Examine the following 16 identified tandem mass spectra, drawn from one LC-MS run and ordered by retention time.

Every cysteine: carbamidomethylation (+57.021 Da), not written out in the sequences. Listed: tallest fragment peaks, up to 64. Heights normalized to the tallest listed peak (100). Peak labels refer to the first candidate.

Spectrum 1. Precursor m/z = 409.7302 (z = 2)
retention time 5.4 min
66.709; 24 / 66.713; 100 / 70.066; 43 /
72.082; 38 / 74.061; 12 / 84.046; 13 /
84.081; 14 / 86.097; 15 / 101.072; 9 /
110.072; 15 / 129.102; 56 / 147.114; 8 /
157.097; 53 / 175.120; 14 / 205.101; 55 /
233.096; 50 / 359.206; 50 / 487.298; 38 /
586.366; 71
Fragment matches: {"175.12": "y1 +R", "359.21": "y3 +PS", "487.30": "y4 +K", "586.37": "y5 +V", "233.10": "b2 +TM", "74.06": "a1", "205.10": "a2", "70.07": "P immonium", "72.08": "V immonium", "84.08": "K-17 immonium"}
Likeliest peptide: TMVKPSR, confident, 99%
Precursor error: -2.6 ppm
Matched intensity: 57%
Protein: Uncharacterized protein (MXAN_7212, Q1CW98)

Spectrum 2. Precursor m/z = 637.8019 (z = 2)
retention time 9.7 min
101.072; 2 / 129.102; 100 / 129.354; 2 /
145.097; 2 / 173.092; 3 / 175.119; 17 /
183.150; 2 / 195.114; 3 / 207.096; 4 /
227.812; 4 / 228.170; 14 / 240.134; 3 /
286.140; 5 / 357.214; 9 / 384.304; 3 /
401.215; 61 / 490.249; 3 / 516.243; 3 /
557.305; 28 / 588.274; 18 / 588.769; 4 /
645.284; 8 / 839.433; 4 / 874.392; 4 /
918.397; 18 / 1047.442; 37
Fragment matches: {"175.12": "y1 +R", "401.22": "y3 +PE", "516.24": "y4 +D", "645.28": "y5 +E", "918.40": "y7 +CI", "1047.44": "y8 +E", "588.27": "y9^2 +K", "228.17": "b2 +VK", "357.21": "b3 +E", "874.39": "b7"}
Likeliest peptide: VKECIEDPER, probable, 90%
Precursor error: -6.3 ppm
Matched intensity: 52%
Protein: Dihydrolipoyllysine-residue succinyltransferase component of 2-oxoglutarate dehydrogenase complex (sucB, Q1CZK2)

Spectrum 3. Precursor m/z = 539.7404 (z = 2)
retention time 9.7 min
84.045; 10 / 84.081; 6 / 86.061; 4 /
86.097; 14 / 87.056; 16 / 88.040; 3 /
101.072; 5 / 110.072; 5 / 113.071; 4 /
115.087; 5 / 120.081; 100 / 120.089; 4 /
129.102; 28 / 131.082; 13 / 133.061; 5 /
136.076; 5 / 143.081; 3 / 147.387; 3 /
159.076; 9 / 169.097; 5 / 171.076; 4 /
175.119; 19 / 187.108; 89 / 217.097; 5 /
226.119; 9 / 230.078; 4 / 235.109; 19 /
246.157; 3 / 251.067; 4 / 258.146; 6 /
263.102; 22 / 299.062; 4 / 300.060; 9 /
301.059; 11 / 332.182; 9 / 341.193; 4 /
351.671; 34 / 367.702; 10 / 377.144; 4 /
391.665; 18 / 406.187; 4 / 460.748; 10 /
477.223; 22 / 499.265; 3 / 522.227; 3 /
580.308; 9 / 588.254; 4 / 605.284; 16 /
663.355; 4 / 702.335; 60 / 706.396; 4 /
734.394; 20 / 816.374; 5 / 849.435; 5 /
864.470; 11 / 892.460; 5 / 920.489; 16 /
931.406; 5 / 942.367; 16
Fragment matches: {"175.12": "y1 +R", "246.16": "y2 +A", "406.19": "y3 +C", "477.22": "y4 +A", "605.28": "y5 +Q", "702.34": "y6 +P", "351.67": "y6^2", "816.37": "y7 +N", "931.41": "y8 +D", "263.10": "b2 +FD", "377.14": "b3 +N", "588.25": "y5-17", "235.11": "a2", "226.12": "PQ internal", "230.08": "DN internal", "84.05": "Q-17 immonium", "87.06": "N immonium", "88.04": "D immonium", "101.07": "Q immonium", "120.08": "F immonium"}
Likeliest peptide: FDNPQACAR, confident, 99%
Precursor error: +0.1 ppm
Matched intensity: 48%
Protein: Uncharacterized protein (MXAN_1365, Q1DCK1)

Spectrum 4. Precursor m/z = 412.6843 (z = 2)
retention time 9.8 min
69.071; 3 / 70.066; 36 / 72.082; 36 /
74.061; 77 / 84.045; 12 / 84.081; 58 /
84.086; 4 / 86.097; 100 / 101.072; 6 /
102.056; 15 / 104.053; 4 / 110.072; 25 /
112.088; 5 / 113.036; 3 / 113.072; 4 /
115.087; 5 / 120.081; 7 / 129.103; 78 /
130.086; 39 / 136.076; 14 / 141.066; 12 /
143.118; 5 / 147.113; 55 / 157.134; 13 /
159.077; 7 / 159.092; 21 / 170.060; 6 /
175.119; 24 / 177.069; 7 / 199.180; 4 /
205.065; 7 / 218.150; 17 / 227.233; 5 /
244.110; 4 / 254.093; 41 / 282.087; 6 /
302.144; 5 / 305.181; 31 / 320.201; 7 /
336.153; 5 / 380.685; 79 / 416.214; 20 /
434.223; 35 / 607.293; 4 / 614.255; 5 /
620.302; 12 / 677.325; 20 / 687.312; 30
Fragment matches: {"147.11": "y1 +K", "218.15": "y2 +A", "305.18": "y3 +S", "434.22": "y4 +E", "620.30": "y5 +W", "677.33": "y6 +G", "205.07": "b2 +M[+15.9949]G", "129.10": "y1-18", "130.09": "y1-17", "416.21": "y4-18", "302.14": "y5-17^2", "141.07": "b2-64", "614.26": "b6-64", "177.07": "a2", "380.69": "precursor-64^2", "84.05": "E-18 immonium", "84.08": "K-17 immonium", "102.06": "E immonium", "104.05": "M immonium", "159.09": "W immonium"}
Likeliest peptide: M[+15.9949]GWESAK, confident, 99%
Precursor error: +0.7 ppm
Matched intensity: 52%
Protein: SGNH/GDSL hydrolase family protein (MXAN_0133, Q1DG08)

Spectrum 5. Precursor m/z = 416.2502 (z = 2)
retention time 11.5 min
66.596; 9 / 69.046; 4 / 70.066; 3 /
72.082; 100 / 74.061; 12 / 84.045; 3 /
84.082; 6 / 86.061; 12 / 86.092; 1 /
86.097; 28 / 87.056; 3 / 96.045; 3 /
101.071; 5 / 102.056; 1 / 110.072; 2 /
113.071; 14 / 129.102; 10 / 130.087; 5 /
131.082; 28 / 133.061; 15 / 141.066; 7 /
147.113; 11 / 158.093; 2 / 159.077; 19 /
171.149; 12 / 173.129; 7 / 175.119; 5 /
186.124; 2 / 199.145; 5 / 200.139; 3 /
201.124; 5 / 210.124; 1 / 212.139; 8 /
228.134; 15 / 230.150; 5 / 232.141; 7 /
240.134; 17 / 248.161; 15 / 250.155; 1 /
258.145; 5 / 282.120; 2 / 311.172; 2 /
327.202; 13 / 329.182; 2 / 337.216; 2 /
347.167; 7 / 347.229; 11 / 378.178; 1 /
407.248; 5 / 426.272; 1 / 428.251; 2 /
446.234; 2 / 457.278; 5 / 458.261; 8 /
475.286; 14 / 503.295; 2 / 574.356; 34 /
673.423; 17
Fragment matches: {"147.11": "y1 +K", "248.16": "y2 +T", "347.23": "y3 +V", "475.29": "y4 +Q", "574.36": "y5 +V", "673.42": "y6 +V", "337.22": "y6^2", "159.08": "b2 +GT", "258.15": "b3 +V", "129.10": "y1-18", "130.09": "y1-17", "457.28": "y4-18", "458.26": "y4-17", "141.07": "b2-18", "240.13": "b3-18", "131.08": "a2", "230.15": "a3", "407.25": "precursor-18^2", "171.15": "VV-28 internal", "173.13": "TV-28 internal", "199.15": "VV internal", "200.14": "VQ-28 internal", "201.12": "TV internal", "228.13": "VQ internal", "311.17": "QVT-18 internal", "327.20": "VVQ internal", "329.18": "QVT internal", "426.27": "VVQV internal", "428.25": "TVVQ internal", "72.08": "V immonium", "74.06": "T immonium", "84.05": "Q-17 immonium", "84.08": "K-17 immonium", "101.07": "Q immonium"}
Likeliest peptide: GTVVQVTK, confident, 99%
Precursor error: -0.4 ppm
Matched intensity: 75%
Protein: Small ribosomal subunit protein bS1 (rpsA, Q1D5U8)

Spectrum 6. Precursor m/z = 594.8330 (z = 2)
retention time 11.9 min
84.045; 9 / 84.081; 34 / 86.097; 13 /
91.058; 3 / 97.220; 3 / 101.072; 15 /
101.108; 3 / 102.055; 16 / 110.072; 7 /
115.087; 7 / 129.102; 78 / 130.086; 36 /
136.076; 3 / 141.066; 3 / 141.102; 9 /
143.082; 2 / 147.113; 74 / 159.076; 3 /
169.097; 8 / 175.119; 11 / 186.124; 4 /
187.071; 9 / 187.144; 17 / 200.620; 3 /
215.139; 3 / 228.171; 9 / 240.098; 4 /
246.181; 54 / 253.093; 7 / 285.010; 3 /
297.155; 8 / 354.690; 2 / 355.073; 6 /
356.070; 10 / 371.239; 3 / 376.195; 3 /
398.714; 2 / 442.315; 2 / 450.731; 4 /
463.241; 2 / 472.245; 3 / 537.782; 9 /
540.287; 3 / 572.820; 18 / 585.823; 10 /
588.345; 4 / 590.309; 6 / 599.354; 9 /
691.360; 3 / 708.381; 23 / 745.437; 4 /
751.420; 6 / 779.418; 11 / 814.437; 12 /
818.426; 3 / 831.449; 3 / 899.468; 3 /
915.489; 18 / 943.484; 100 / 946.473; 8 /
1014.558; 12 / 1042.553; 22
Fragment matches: {"147.11": "y1 +K", "246.18": "y2 +V", "590.31": "y6", "818.43": "y8 +VE", "215.14": "b2 +TI", "371.24": "b3 +R", "599.35": "b5 +VE", "814.44": "b8 +GTG", "943.48": "b9 +E", "472.25": "b9^2", "1042.55": "b10 +V", "129.10": "y1-18", "130.09": "y1-17", "228.17": "y2-18", "463.24": "b9-18^2", "187.14": "a2", "915.49": "a9", "1014.56": "a10", "585.82": "precursor-18^2", "141.07": "GT-18 internal", "159.08": "GT internal", "187.07": "EG internal", "84.05": "E-18 immonium", "84.08": "K-17 immonium", "86.10": "L/I immonium", "101.11": "K immonium", "102.06": "E immonium"}
Likeliest peptide: TIRVEGTGEVK, confident, 99%
Precursor error: +0.4 ppm
Matched intensity: 72%
Protein: 28 kDa outer membrane protein (MXAN_7203, Q1CWA7)

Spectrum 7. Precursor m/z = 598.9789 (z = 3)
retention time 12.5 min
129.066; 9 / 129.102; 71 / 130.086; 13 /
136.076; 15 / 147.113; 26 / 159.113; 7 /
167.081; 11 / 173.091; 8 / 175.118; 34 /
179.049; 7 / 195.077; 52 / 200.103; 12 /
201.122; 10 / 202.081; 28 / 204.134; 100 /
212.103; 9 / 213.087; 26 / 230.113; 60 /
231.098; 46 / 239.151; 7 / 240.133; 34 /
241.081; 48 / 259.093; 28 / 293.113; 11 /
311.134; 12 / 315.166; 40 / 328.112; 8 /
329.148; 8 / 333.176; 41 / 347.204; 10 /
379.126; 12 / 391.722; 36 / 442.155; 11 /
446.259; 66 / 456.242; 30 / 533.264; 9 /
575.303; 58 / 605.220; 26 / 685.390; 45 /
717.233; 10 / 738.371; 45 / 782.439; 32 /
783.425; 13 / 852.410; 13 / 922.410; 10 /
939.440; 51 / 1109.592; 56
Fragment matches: {"147.11": "y1 +K", "204.13": "y2 +G", "333.18": "y3 +E", "446.26": "y4 +L", "575.30": "y5 +E", "129.10": "y1-18", "130.09": "y1-17", "315.17": "y3-18"}
Likeliest peptide: KDVDGVFLSKMELEGK, probable, 90%
Precursor error: -4.7 ppm
Matched intensity: 32%

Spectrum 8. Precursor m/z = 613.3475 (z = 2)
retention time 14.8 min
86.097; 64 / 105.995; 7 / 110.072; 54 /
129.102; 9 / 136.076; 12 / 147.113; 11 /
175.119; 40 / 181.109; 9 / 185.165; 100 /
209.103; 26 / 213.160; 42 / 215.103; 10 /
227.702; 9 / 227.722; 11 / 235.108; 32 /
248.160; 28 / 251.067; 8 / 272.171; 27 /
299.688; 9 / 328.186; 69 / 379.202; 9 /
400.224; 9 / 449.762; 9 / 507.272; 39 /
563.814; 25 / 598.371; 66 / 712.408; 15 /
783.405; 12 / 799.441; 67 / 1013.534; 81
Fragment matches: {"175.12": "y1 +R", "272.17": "y2 +P", "598.37": "y5 +PTK", "299.69": "y5^2", "712.41": "y6 +N", "799.44": "y7 +S", "400.22": "y7^2", "449.76": "y8^2 +V", "1013.53": "y9 +D", "507.27": "y9^2", "563.81": "y10^2 +L", "213.16": "b2 +VL", "328.19": "b3 +D", "185.17": "a2", "215.10": "DV internal", "86.10": "L/I immonium"}
Likeliest peptide: VLDVSNPTKPR, confident, 99%
Precursor error: -1.8 ppm
Matched intensity: 74%
Protein: Lipoprotein (MXAN_5293, Q1D1M8)

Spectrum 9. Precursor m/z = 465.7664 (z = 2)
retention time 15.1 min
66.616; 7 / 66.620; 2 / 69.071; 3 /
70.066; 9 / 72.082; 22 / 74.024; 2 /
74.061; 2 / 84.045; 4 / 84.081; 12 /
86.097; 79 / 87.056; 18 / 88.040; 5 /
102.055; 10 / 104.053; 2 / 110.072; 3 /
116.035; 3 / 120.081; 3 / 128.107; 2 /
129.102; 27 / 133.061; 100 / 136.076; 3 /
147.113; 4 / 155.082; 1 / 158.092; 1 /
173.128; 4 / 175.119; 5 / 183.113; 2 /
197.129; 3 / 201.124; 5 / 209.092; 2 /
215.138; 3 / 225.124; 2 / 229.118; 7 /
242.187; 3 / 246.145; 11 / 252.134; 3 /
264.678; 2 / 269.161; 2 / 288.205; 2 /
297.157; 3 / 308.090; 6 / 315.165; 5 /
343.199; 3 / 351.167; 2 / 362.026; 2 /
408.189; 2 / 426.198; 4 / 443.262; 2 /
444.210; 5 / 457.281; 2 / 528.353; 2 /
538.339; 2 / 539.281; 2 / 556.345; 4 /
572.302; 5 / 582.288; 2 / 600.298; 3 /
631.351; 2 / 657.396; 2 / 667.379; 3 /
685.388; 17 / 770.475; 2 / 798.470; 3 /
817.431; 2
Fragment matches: {"133.06": "y1 +N", "246.15": "y2 +I", "817.43": "y8", "242.19": "b2 +IK", "457.28": "b5 +GGT", "556.35": "b6 +V", "685.39": "b7 +E", "343.20": "b7^2", "798.47": "b8 +I", "116.04": "y1-17", "229.12": "y2-17", "538.34": "b6-18", "667.38": "b7-18", "528.35": "a6", "657.40": "a7", "770.48": "a8", "173.13": "TV-28 internal", "183.11": "TV-18 internal", "201.12": "TV internal", "315.17": "GGTV internal", "72.08": "V immonium", "74.06": "T immonium", "84.05": "E-18 immonium", "84.08": "K-17 immonium", "86.10": "L/I immonium", "87.06": "N immonium", "102.06": "E immonium"}
Likeliest peptide: IKGGTVEIN, confident, 99%
Precursor error: +0.1 ppm
Matched intensity: 71%
Protein: DUF6484 domain-containing protein (MXAN_0284, Q1DFK9)

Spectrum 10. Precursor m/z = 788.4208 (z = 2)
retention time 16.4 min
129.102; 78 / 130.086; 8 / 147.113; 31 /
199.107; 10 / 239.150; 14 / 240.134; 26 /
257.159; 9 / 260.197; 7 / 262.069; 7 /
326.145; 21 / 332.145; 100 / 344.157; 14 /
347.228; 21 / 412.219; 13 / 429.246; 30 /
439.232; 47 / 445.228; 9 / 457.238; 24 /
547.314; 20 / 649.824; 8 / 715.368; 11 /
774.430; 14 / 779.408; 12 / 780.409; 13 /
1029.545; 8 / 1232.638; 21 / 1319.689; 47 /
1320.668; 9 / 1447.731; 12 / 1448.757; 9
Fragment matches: {"147.11": "y1 +K", "260.20": "y2 +I", "347.23": "y3 +S", "547.31": "y5 +AE", "774.43": "y7 +QV", "1232.64": "y12", "1319.69": "y13 +S", "1447.73": "y14 +Q", "257.16": "b2 +KQ", "1029.55": "b10", "715.37": "b14^2", "129.10": "y1-18", "130.09": "y1-17", "239.15": "b2-18", "240.13": "b2-17", "649.82": "b13-18^2", "779.41": "precursor-18^2"}
Likeliest peptide: KQSGSNTVQVAESIK, confident, 99%
Precursor error: +0.4 ppm
Matched intensity: 53%
Protein: RND transporter, hydrophobe/amphiphile efflux-1 (HAE1) family (MXAN_2967, Q1D847)

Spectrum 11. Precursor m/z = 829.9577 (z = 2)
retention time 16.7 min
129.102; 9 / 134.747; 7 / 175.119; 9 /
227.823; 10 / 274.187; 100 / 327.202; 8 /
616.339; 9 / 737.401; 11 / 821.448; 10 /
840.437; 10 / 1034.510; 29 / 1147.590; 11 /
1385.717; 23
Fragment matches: {"175.12": "y1 +R", "274.19": "y2 +V", "616.34": "y6", "840.44": "y8 +SH", "1034.51": "y10 +GH", "1147.59": "y11 +I", "737.40": "y14^2 +VNL", "1385.72": "b14", "821.45": "precursor-17^2", "327.20": "VNL internal"}
Likeliest peptide: GKVNLIGHSHGGLDVR, probable, 90%
Precursor error: -0.2 ppm
Matched intensity: 90%
Protein: Lactonizing lipase (MXAN_5522, Q1D108)

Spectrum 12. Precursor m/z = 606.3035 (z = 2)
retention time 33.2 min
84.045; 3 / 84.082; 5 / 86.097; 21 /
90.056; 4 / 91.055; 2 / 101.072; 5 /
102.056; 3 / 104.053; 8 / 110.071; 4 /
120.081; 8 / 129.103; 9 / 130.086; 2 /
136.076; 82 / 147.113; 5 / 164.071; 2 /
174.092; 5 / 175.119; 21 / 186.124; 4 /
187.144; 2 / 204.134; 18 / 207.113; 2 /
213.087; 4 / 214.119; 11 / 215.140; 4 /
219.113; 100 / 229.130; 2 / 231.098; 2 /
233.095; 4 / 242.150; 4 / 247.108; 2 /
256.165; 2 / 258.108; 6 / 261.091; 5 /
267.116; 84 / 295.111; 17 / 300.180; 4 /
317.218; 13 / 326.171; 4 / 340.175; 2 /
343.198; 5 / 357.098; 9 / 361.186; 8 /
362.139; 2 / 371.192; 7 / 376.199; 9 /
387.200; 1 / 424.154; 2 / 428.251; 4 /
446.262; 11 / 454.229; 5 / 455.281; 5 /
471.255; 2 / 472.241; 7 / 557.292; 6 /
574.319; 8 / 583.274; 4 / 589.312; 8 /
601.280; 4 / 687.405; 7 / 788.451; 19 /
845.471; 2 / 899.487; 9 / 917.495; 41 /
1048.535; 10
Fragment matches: {"147.11": "y1 +K", "204.13": "y2 +G", "317.22": "y3 +L", "446.26": "y4 +E", "574.32": "y5 +Q", "687.41": "y6 +L", "788.45": "y7 +T", "917.50": "y8 +E", "1048.54": "y9 +M", "295.11": "b2 +YM", "424.15": "b3 +E", "129.10": "y1-18", "130.09": "y1-17", "186.12": "y2-18", "428.25": "y4-18", "557.29": "y5-17", "899.49": "y8-18", "267.12": "a2", "187.14": "TL-28 internal", "213.09": "ET-18 internal", "215.14": "TL internal", "231.10": "ET internal", "233.10": "ME-28 internal", "242.15": "LQ internal", "258.11": "QE internal", "261.09": "ME internal", "343.20": "TLQ internal", "362.14": "MET internal", "371.19": "LQE internal", "472.24": "ETLQ internal", "84.05": "E-18 immonium", "84.08": "K-17 immonium", "86.10": "L/I immonium", "101.07": "Q immonium", "102.06": "E immonium", "104.05": "M immonium", "136.08": "Y immonium"}
Likeliest peptide: YMETLQELGK, confident, 99%
Precursor error: +1.7 ppm
Matched intensity: 66%
Protein: Protein QmcA (MXAN_3984, Q1D5A9)

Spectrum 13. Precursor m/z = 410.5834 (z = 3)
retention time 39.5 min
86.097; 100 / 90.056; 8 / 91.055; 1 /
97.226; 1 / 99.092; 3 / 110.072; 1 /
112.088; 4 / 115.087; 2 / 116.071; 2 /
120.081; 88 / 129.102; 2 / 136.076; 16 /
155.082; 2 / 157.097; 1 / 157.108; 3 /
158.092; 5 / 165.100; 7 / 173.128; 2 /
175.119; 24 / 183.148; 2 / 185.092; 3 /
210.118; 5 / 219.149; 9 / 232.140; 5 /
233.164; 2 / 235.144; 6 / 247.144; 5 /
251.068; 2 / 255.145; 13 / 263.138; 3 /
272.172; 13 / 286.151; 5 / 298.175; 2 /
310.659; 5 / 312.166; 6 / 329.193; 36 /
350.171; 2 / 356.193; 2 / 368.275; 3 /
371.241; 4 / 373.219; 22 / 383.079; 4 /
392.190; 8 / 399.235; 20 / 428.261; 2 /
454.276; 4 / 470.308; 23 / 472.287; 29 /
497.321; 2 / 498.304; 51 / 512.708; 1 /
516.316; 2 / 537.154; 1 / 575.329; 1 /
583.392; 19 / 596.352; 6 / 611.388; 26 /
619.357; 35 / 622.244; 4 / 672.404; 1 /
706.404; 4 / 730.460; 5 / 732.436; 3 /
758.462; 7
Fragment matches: {"175.12": "y1 +R", "272.17": "y2 +P", "373.22": "y3 +T", "472.29": "y4 +V", "619.36": "y5 +F", "732.44": "y6 +I", "286.15": "b2 +RE", "399.24": "b3 +L", "498.30": "b4 +V", "611.39": "b5 +I", "758.46": "b6 +F", "157.11": "y1-18", "158.09": "y1-17", "255.15": "y2-17", "356.19": "y3-17", "454.28": "y4-18", "371.24": "a3", "470.31": "a4", "583.39": "a5", "730.46": "a6", "219.15": "FV-28 internal", "247.14": "FV internal", "298.18": "VTP internal", "86.10": "L/I immonium", "112.09": "R-17 immonium", "120.08": "F immonium"}
Likeliest peptide: RELVIFVTPR, confident, 99%
Precursor error: -0.7 ppm
Matched intensity: 76%
Protein: Protein transporter, outer bacterial membrane secretin (Secretin) family (MXAN_3106, Q1D7R4)

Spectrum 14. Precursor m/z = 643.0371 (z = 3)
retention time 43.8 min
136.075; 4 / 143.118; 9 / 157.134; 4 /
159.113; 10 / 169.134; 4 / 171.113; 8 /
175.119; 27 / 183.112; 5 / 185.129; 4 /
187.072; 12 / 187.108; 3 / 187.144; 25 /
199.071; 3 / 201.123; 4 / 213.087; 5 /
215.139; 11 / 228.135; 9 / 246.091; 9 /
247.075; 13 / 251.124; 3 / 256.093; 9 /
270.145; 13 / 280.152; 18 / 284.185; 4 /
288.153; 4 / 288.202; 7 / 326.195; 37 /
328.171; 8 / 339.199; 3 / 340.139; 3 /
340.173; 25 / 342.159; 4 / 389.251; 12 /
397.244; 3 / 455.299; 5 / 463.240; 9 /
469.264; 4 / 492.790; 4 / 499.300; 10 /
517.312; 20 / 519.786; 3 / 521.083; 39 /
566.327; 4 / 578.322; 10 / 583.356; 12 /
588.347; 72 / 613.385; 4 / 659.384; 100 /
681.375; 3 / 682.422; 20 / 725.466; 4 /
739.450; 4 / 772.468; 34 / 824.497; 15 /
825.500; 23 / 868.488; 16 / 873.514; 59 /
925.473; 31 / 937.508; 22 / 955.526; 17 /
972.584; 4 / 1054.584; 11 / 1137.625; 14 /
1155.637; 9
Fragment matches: {"175.12": "y1 +R", "288.20": "y2 +L", "389.25": "y3 +T", "517.31": "y4 +Q", "588.35": "y5 +A", "659.38": "y6 +A", "772.47": "y7 +L", "873.51": "y8 +T", "972.58": "y9 +V", "455.30": "b4", "583.36": "b5 +Q", "682.42": "b6 +V", "739.45": "b7 +G", "868.49": "b8 +E", "955.53": "b9 +S", "1054.58": "b10 +V", "1155.64": "b11 +T", "578.32": "b11^2", "499.30": "y4-18", "339.20": "b3-17", "566.33": "b5-17", "937.51": "b9-18", "469.26": "b9-18^2", "1137.63": "b11-18", "157.13": "LA-28 internal", "159.11": "SV-28 internal", "183.11": "VT-18 internal", "185.13": "LA internal", "187.07": "GE internal", "187.11": "SV internal", "187.14": "TL-28 internal", "201.12": "VT internal", "215.14": "TL internal", "228.14": "LN internal", "270.15": "SVT-18 internal", "288.15": "SVT internal"}
Likeliest peptide: KLNVQVGESVTLAAQTLR, confident, 99%
Precursor error: -0.2 ppm
Matched intensity: 66%
Protein: ABC3 transporter permease C-terminal domain-containing protein (MXAN_2428, Q1D9M5)

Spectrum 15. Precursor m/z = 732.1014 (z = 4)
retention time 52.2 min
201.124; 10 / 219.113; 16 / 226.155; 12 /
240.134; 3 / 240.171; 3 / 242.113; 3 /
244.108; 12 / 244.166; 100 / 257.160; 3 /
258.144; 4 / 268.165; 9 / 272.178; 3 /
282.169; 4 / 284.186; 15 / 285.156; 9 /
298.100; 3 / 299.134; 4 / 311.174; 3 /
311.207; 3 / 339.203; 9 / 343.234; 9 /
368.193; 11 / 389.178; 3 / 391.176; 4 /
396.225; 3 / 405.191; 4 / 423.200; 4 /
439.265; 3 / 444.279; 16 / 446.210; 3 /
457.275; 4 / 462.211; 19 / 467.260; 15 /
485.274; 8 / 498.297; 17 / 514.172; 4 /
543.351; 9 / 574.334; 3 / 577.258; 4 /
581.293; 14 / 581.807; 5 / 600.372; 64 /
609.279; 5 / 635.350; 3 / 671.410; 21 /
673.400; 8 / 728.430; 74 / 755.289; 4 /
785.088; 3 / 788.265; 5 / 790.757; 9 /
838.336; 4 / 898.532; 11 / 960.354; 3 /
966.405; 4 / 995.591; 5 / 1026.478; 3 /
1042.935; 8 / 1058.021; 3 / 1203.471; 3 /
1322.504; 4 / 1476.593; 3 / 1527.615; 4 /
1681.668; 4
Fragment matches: {"244.17": "y2 +PK", "343.23": "y3 +V", "444.28": "y4 +T", "543.35": "y5 +V", "272.18": "y5^2", "600.37": "y6 +G", "671.41": "y7 +A", "728.43": "y8 +G", "898.53": "y10 +GL", "995.59": "y11 +P", "498.30": "y11^2", "1058.02": "y20^2", "219.11": "b2 +FA", "405.19": "b3 +W", "462.21": "b4 +G", "609.28": "b5 +F", "1026.48": "b9", "1042.94": "b18^2", "226.16": "y2-18", "201.12": "TV internal", "240.13": "GVT-18 internal", "242.11": "SPG internal", "244.11": "WG internal", "258.14": "GVT internal", "268.17": "PGL internal", "285.16": "GAGV internal", "298.10": "HC internal", "391.18": "WGF internal", "396.23": "PGLGA internal", "514.17": "HCES internal"}
Likeliest peptide: FAWGFTTNTVYEHCESPGLGAGVTVPK, confident, 99%
Precursor error: -1.3 ppm
Matched intensity: 72%
Protein: Lipoprotein (MXAN_7333, Q1CVX7)

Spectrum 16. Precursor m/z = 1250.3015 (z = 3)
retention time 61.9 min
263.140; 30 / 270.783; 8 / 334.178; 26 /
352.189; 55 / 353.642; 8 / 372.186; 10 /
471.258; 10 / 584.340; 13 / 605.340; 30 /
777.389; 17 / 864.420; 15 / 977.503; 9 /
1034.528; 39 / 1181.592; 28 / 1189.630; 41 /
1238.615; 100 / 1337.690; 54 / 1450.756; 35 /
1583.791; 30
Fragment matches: {"605.34": "y5", "777.39": "y7 +GD", "864.42": "y8 +S", "977.50": "y9 +L", "1034.53": "y10 +G", "1181.59": "y11 +F", "1238.62": "y12 +G", "1337.69": "y13 +V", "1450.76": "y14 +L", "471.26": "b5", "584.34": "b6 +I", "1189.63": "b11", "372.19": "ATQA internal"}
Likeliest peptide: VATQAIYQSARPTGPGGADSGEALLVGFGLSGDYGPLR, probable, 90%
Precursor error: -0.8 ppm
Matched intensity: 72%
Protein: TonB-dependent receptor (MXAN_0518, Q1DEY6)

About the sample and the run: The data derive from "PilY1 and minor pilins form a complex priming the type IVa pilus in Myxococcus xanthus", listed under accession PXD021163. The sample is from Myxococcus xanthus DK 1622. The peptides come from proteins digested with trypsin. Data acquired on Q Exactive.